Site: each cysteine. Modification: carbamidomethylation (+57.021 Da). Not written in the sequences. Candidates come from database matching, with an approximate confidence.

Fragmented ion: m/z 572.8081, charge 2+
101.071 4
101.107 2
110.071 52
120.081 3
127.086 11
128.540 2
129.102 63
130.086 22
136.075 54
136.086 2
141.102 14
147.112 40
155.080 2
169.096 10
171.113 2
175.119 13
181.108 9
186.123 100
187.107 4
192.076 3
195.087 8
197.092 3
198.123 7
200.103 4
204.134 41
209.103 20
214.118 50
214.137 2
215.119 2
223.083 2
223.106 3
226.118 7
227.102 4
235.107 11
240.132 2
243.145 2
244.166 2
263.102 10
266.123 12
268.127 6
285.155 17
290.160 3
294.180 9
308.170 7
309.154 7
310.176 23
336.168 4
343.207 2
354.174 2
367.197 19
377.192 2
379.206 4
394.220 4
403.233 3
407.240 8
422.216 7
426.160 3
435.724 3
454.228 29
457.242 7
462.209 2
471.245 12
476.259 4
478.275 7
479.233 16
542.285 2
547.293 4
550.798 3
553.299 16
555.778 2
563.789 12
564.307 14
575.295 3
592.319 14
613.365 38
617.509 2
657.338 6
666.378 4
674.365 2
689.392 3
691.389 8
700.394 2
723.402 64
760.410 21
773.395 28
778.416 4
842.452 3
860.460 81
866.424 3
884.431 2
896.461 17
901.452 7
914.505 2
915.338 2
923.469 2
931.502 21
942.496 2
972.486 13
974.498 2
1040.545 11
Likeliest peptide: NVAHGIVSYGK - 0.99
Modified residues: none
Formula: C51H81N15O15
Error: -1.8 ppm
Matched intensity: 70%
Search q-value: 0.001
Protein match: Cathepsin G (CTSG, P08311)
Position in protein: 209-219
Protein's organism: Homo sapiens
Observed mass: 1143.602 Da
Order not fixed by the main ion series: N1-V2
Peak labels: 101.107 (immonium K), 110.071 (immonium H), 129.102 (y1-H2O), 130.086 (y1-NH3), 136.075 (immonium Y), 147.112 (y1), 171.113 (internal VA), 181.108 (internal AH-CO), 186.123 (a2), 187.107 (y2-NH3), 195.087 (internal HG), 197.092 (b2-NH3), 204.134 (y2), 209.103 (internal AH), 214.118 (b2), 266.123 (internal AHG), 268.127 (b3-NH3), 285.155 (b3), 308.170 (internal VAH), 367.197 (y3), 379.206 (internal AHGI), 394.220 (a4), 407.240 (internal HGIV), 422.216 (b4), 454.228 (y4), 457.242 (y9-H2O++), 462.209 (b5-NH3), 471.245 (b9++), 479.233 (b5), 553.299 (y5), 575.295 (b6-NH3), 592.319 (b6), 666.378 (y6), 674.365 (b7-NH3), 691.389 (b7), 723.402 (y7), 760.410 (b8-H2O), 778.416 (b8), 842.452 (y8-H2O), 860.460 (y8), 923.469 (b9-H2O), 931.502 (y9)

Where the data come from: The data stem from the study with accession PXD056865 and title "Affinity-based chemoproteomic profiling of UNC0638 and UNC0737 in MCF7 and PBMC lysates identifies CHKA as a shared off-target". The sample comes from Homo sapiens. For digestion, trypsin was used. Instrument | Q Exactive. These are deconvoluted peaks, so an ion of higher charge, the precursor included, can appear at its 1+ m/z.